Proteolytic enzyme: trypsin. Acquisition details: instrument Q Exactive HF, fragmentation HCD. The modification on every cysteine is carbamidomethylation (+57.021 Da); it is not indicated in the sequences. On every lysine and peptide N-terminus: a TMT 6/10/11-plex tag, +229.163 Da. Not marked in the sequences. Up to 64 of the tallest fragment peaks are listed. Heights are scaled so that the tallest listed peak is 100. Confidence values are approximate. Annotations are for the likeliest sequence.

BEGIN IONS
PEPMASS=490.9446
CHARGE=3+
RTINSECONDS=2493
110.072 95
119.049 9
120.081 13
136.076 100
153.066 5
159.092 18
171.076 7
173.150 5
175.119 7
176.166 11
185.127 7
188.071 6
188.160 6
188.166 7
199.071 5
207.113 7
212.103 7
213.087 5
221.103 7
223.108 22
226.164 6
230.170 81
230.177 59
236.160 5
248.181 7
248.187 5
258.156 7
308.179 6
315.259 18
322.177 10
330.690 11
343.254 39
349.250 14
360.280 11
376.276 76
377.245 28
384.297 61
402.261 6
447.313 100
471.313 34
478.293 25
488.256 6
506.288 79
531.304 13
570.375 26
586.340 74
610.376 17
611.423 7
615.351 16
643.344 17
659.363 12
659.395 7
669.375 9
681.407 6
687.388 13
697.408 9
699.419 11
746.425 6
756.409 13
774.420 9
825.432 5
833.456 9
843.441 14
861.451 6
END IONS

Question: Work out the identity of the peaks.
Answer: 136.076: immonium Y, 230.170: whole tag, 315.259: a1, 343.254: b1, 376.276: y1, 447.313: y2, 471.313: b2, 586.340: b3, 610.376: y3, 659.395: a4, 669.375: b4-H2O, 687.388: b4, 697.408: y4, 746.425: a5, 756.409: b5-H2O, 774.420: b5, 833.456: a6, 843.441: b6-H2O, 861.451: b6

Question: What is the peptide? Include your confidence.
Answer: LQDTSSYAK
Chance of being right: 0.99
Alternatives: none close

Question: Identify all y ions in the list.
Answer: y1, y2, y3 and y4.

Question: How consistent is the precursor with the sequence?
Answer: Theoretical m/z 490.9450; mass error -0.8 ppm.

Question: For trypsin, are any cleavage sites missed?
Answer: Zero missed sites.